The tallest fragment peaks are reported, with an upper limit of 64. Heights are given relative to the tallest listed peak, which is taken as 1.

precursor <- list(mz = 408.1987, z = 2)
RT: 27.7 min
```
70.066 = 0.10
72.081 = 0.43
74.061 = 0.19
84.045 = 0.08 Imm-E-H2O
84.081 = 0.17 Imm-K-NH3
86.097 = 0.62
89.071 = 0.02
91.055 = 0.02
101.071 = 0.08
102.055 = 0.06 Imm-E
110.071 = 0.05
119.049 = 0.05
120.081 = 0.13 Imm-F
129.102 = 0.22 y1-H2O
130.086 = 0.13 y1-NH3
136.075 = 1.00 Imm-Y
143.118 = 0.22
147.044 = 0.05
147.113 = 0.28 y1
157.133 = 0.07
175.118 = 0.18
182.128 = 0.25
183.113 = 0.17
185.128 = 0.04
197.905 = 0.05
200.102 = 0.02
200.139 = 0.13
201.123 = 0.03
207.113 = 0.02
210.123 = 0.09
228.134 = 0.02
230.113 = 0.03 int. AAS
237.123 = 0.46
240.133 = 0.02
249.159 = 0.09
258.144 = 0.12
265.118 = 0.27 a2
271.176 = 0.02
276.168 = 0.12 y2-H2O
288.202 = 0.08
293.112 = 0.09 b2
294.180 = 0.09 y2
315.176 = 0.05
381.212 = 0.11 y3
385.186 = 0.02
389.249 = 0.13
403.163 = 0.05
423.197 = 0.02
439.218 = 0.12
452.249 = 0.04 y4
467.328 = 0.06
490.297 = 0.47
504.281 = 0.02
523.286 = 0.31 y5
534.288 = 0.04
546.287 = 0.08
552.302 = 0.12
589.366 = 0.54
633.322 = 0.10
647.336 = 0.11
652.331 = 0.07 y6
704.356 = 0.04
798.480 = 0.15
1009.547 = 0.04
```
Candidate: YEAASFK
Assignment confidence: almost certain
Modified residues: none; Molecular formula: C38H54N8O12; Cleavages seen: 6 of 6; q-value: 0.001; From protein: Proteasome subunit alpha type-6 (A0A3Q0KVA6); Residues: 97-103; Taxon: Schistosoma mansoni

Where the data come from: The specimen is from Schistosoma mansoni. The peptides come from proteins digested with trypsin. Mass spectrometer: Q Exactive HF.